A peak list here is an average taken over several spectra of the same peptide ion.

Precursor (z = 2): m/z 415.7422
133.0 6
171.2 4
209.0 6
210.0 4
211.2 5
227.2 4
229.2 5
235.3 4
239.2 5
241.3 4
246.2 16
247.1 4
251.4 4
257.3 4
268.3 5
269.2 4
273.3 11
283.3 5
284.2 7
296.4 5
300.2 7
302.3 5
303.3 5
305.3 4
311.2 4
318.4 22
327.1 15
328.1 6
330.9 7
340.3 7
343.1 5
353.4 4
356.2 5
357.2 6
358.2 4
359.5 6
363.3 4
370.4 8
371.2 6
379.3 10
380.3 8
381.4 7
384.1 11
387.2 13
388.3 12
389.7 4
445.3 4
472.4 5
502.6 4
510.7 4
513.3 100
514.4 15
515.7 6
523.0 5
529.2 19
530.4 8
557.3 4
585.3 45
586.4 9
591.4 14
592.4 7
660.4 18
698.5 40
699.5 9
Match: GIFPGLLN
Chance of being right: 0.95
PTMs: none; Monoisotopic mass: 829.4698 Da; Bonds covered: 5 of 7; Protein match: UPF0056 membrane protein YhcE (ychE, P25743); Protein's organism: Escherichia coli; Order taken from the database: G1-I2, P4-G5
Assignments:
133.0	y1+
171.2	b2+
229.2	y2-NH3+
246.2	y2+
300.2	b3-H2O+
318.4	b3+
472.4	b5+
513.3	y5+
514.4	y5+ M+1
585.3	b6+
586.4	b6+ M+1
660.4	y6+
698.5	b7+
699.5	b7+ M+1

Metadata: Taxonomy: Escherichia coli. Fragment ions were generated by CID. Fragment tolerance: 0.5 m/z.